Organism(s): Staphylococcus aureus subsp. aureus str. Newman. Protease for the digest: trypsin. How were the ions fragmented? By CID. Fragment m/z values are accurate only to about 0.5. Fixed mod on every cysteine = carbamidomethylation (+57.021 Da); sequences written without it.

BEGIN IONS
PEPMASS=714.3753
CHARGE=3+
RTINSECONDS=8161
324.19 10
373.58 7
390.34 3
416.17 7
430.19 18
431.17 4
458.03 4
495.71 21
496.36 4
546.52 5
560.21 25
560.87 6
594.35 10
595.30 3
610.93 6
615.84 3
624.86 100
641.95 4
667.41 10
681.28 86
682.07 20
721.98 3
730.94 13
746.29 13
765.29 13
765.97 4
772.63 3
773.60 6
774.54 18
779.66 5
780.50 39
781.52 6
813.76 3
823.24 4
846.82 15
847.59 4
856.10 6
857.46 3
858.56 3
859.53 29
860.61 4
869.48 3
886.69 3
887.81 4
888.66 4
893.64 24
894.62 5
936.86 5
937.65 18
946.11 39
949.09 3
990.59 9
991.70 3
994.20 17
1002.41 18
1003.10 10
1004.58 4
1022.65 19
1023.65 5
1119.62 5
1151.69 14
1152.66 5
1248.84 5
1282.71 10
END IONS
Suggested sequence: HIDR[+10.0083]DVIMEELVSYYLK[+8.0142]
Est. probability: 99%
Competing matches: nothing close
Modified residues: a heavy SILAC label on R4 and a heavy SILAC label on K17
Molecular formula: C84[13C]12H151N17[15N]6O29S
Calculated mass: 2140.0993 Da
Bond coverage: 14 of 16
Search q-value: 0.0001
Protein match: UPF0297 protein NWMN_1518 (NWMN_1518, A6QHF8)
Taxon: Staphylococcus aureus
Ions assigned: 624.86 (b10++) | 681.28 (y5 or b11++) | 780.50 (y6) | 946.11 (y15++) | 859.53 (b7) | 560.21 (b9++) | 893.64 (y7) | 495.71 (b8++) | 1022.65 (y8) | 774.54 (b13++) | 937.65 (b15++) | 430.19 (b7++) | 1002.41 (y16++) | 994.20 (b16++) | 1151.69 (y9) | 746.29 (b6) | 730.94 (b12++) | 594.35 (y4) | 324.19 (b5++) | 1282.71 (y10) | 990.59 (b8) | 856.10 (b14++) | 781.52 (y6 iso1) | 1023.65 (y8 iso1) | 894.62 (y7 iso1) | 1152.66 (y9 iso1) | 1119.62 (b9) | 641.95 (y10++) | 860.61 (b7 iso1) | 1004.58 (y8-H2O) | 615.84 (b10-H2O++) | 595.30 (y4 iso1) | 991.70 (b8 iso1)